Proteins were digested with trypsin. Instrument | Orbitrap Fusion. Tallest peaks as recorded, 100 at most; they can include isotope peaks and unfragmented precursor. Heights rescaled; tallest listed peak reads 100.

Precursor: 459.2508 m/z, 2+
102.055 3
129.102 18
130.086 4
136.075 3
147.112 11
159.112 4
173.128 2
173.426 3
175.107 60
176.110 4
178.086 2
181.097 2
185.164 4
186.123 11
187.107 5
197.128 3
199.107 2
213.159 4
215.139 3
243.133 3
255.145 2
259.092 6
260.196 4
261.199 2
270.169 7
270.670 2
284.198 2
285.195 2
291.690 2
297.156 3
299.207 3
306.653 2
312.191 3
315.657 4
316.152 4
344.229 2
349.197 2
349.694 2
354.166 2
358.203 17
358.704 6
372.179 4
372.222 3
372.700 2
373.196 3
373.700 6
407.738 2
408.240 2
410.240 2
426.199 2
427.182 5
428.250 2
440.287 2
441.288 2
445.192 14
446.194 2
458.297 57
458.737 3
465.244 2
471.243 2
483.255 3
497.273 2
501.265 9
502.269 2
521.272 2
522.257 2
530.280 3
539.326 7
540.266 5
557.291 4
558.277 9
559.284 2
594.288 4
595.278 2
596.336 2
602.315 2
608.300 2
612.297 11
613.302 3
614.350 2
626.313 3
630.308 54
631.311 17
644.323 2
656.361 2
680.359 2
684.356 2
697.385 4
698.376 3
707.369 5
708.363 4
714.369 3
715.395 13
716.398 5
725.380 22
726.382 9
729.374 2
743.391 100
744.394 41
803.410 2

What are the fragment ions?
175.107 y2 +VG | 186.123 b2 +GK | 372.222 b4 +SV | 501.265 b5 +E | 630.308 b6 +E | 315.657 b6++ | 743.391 b7 +I | 714.369 y7-H2O | 255.145 b3-H2O | 483.255 b5-H2O | 612.297 b6-H2O | 306.653 b6-H2O++ | 725.380 b7-H2O | 344.229 a4 | 602.315 a6 | 715.395 a7 | 159.112 int. SV-CO | 185.164 int. IV-CO | 187.107 int. SV | 213.159 int. IV | 215.139 int. EI-CO | 243.133 int. EI | 259.092 int. EE | 445.192 int. SVEE | 471.243 int. VEEI | 102.055 immonium E | 176.110 y2 M+1 | 446.194 int. SVEE M+1 | 502.269 b5 M+1 | 613.302 b6-H2O M+1 | 631.311 b6 M+1 | 716.398 a7 M+1 | 726.382 b7-H2O M+1 | 744.394 b7 M+1

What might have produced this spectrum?
GKSVEEIVG (0.99)